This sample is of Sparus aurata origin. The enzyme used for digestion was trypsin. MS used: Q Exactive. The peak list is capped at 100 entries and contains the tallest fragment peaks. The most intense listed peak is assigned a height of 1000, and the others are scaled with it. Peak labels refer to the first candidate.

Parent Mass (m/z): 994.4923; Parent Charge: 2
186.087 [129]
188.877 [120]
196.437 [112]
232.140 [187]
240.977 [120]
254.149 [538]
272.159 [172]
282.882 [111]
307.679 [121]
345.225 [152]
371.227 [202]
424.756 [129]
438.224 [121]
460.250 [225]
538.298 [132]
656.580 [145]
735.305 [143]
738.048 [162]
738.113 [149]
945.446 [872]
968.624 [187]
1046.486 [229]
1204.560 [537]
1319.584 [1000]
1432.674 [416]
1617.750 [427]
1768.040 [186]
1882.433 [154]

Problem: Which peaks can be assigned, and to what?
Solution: 186.087 = internal GQ; 232.140 = y2; 254.149 = b3-H2O; 272.159 = b3; 345.225 = y3; 371.227 = b4; 460.250 = y4; 538.298 = b6-H2O; 735.305 = y6; 945.446 = y8; 1046.486 = y9; 1204.560 = y11; 1319.584 = y12; 1432.674 = y13; 1617.750 = y15

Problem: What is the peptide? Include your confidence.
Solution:
  ASLVGQLN[+0.9840]GTTPIC[+57.0215]DDIGR, 99%

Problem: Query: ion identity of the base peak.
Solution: The peak at m/z 1319.584 belongs to y12, i.e. the last 12 residues (NGTTPICDDIGR), charge 1+.

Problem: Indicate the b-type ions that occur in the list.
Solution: b3 and b4.

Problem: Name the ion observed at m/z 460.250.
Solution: m/z 460.250, ion y4, the last 4 residues (DIGR), charge 1+.